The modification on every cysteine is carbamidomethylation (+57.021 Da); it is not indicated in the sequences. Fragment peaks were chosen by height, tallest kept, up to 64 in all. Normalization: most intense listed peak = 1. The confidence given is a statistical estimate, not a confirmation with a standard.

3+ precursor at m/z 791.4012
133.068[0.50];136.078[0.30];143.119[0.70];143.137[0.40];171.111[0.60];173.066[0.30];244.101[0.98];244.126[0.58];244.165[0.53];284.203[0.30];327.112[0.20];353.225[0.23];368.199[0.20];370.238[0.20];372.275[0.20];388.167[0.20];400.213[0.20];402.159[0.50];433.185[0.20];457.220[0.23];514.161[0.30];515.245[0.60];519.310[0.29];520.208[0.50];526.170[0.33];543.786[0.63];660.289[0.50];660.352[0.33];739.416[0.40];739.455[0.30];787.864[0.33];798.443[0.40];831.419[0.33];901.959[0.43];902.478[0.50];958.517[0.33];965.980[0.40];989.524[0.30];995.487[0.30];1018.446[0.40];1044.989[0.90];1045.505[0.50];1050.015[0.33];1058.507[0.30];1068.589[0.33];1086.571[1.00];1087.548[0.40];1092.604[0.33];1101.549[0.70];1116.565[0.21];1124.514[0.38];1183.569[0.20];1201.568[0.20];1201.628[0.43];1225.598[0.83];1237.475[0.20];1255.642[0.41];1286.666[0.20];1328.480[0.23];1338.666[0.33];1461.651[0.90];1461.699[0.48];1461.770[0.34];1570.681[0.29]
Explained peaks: 136.078 = imm Y; 143.119 = a2; 171.111 = b2; 244.165 = y2; 543.786 = y9++; 739.416 = y6; 798.443 = b8; 902.478 = y7; 965.980 = y16++; 989.524 = y8; 1044.989 = y18++; 1086.571 = y9; 1101.549 = y19++; 1183.569 = y10-H2O; 1201.568 = y10; 1461.651 = y12
Likeliest peptide: AVLGTQDIIEMDPSYGYFKPK [0.99]
Modifications: none | Molecular formula: C109H166N24O33S | Monoisotopic mass: 2371.1770 Da | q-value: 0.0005 | Source protein: Peptidase M60 domain-containing protein (X801_06948, A0A1S8WRW9) | Position in protein: 171-191 | Neutral mass: 2371.182 Da

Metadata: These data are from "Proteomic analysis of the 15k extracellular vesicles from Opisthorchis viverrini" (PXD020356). Source organism: Opisthorchis viverrini. The study characterises the proteome of the larger extracellular vesicles (microvesicles pelleting at 15,000 g) released by the liver fluke Opisthorchis viverrini. Vesicles were split into surface-exposed peptides, luminal cargo and membrane-associated proteins, and each fraction was analysed by LC-MS/MS. Sample details: material: extracellular vesicles pelleting at 15,000 g (microvesicles); extract: EV cargo (luminal) proteins. Cleaved with trypsin. MS instrument: TripleTOF 6600.